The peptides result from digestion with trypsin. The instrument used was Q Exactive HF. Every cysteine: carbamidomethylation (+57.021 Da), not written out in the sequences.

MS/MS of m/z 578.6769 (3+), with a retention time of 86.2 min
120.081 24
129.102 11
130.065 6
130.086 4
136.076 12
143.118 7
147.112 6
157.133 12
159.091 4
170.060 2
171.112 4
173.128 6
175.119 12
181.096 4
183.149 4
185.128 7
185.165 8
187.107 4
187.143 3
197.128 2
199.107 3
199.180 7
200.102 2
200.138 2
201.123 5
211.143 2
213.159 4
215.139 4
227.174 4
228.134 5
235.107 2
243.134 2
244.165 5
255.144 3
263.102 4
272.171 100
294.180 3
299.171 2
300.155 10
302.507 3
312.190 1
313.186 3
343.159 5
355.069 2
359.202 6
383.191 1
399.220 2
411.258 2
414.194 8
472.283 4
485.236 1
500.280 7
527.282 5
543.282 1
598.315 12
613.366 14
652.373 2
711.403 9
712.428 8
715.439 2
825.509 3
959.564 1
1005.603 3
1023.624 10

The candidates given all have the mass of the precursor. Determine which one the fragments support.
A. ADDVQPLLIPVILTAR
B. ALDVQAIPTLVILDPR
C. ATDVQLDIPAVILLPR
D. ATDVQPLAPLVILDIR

B, ALDVQAIPTLVILDPR. Matches among the b and y ions: 1 for A, 13 for B, 2 for C and 1 for D.

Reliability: 0.99
Ions assigned: a2 at 157.133, int. PT-28 at 171.112, y1 at 175.119, int. PT-18 at 181.096, int. IP-28 at 183.149, b2 at 185.128, int. LV-28 at 185.165, int. TL-28 at 187.143, int. TL-18 at 197.128, int. PT at 199.107, int. IL-28 at 199.180, int. QA at 200.102, int. VQ-28 at 200.138, int. IP at 211.143, int. LV at 213.159, int. TL at 215.139, int. IL at 227.174, int. VQ at 228.134, y2-17 at 255.144, y2 at 272.171, int. IPT-18 at 294.180, int. VQA at 299.171, b3 at 300.155, int. IPT at 312.190, int. QAI at 313.186, int. DVQ at 343.159, b4 at 399.220, int. PTLV at 411.258, int. DVQA at 414.194, y4 at 500.280, b5 at 527.282, b6 at 598.315, y5 at 613.366, b7 at 711.403, y6 at 712.428, y7 at 825.509, y9-18 at 1005.603, y9 at 1023.624